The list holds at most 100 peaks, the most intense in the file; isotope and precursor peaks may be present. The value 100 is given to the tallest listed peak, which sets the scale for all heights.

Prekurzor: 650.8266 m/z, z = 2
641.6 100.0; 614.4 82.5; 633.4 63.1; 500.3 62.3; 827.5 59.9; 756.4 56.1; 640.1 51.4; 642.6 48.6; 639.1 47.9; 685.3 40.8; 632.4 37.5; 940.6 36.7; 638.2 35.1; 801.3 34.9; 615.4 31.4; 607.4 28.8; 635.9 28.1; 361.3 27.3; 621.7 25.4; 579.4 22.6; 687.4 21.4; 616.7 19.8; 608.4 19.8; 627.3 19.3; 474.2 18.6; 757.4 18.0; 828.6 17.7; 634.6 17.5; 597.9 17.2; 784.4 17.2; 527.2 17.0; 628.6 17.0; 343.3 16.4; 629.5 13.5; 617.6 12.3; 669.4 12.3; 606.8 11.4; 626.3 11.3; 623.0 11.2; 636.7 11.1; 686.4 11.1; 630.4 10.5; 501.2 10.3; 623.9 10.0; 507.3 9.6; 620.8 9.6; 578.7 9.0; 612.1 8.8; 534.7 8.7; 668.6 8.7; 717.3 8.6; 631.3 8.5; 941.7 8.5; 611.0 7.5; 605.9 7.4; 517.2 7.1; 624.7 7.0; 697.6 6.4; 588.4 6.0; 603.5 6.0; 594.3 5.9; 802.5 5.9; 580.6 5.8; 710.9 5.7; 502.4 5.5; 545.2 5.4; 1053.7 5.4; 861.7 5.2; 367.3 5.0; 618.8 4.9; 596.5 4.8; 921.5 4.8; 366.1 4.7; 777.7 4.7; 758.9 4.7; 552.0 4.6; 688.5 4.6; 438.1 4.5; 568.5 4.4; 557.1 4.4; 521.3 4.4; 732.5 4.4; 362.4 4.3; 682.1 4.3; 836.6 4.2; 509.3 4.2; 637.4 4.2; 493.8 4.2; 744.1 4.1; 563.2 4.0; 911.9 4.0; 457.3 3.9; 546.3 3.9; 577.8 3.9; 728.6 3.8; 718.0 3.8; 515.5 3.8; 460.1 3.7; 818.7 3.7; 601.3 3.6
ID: C[Carbamidomethyl]SIIAAANPNGGR
P(correct): 0.99
Other contenders: n/a
Modifications: carbamidomethylation on C1; Calculated mass: 1299.6354 Da; Precursor error: +2.5 ppm; Backbone bonds with an ion: 7 of 12; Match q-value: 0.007; From protein: DNA replication licensing factor MCM2 (MCM2, P29469); Residues whose order the peaks leave open: C1-S2, P9-R13
Peak annotations:
343.3 → b_3-H2O+ or y_7++
361.3 → b_3+
362.4 → b_3+ 13C
474.2 → b_4+
500.3 → y_5+
501.2 → y_5+ 13C
588.4 → a_6+
614.4 → y_6+
615.4 → y_6+ 13C
641.6 → prec-H2O++
669.4 → b_7-H2O+
685.3 → y_7+
686.4 → y_7+ 13C
687.4 → b_7+
688.5 → b_7+ 13C
756.4 → y_8+
757.4 → y_8+ 13C
784.4 → b_8-NH3+
801.3 → b_8+
802.5 → b_8+ 13C
827.5 → y_9+
828.6 → y_9+ 13C
940.6 → y_10+
941.7 → y_10+ 13C
1053.7 → y_11+

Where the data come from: Organism of origin: Saccharomyces cerevisiae. Conditions of this sample: run type: fraction series; material: daughter cells; time: one synchronized cell cycle from virgin G1 cells; fraction: 17. Digestion: trypsin. The spectra were recorded on LTQ Orbitrap. Fragment masses are of low resolution, good to about 0.5 m/z.